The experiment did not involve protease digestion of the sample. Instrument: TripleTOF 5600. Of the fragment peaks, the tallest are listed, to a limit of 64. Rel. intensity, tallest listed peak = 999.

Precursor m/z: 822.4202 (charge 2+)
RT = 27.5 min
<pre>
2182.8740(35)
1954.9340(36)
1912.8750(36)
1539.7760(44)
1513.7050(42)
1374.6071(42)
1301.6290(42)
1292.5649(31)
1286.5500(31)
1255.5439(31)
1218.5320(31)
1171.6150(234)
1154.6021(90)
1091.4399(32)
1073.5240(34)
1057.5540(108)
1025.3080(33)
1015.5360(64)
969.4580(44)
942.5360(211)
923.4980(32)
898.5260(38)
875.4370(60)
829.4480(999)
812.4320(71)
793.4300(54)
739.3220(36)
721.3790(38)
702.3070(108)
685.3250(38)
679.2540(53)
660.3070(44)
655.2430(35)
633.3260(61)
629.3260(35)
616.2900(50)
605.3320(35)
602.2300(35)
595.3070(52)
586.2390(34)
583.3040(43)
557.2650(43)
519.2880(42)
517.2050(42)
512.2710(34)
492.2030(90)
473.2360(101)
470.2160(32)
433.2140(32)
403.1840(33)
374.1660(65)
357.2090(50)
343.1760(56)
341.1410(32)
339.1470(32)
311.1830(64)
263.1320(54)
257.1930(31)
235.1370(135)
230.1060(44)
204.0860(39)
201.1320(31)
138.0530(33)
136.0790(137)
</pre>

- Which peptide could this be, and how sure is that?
  [Gln->pyro-Glu]-QVYVNDLPVNSGVTR 99%

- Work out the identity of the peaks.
  829.4480: y8
1171.6150: y11
942.5360: y9
702.3070: b6
1057.5540: y10
473.2360: b4
492.2030: int. YVND
812.4320: y8-17
374.1660: b3
633.3260: y6
616.2900: y6-17
519.2880: y5

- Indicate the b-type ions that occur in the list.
  b3, b4 and b6.

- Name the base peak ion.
  The peak at m/z 829.4480 comes from y8, that is, the last 8 residues (PVNSGVTR), charge 1+.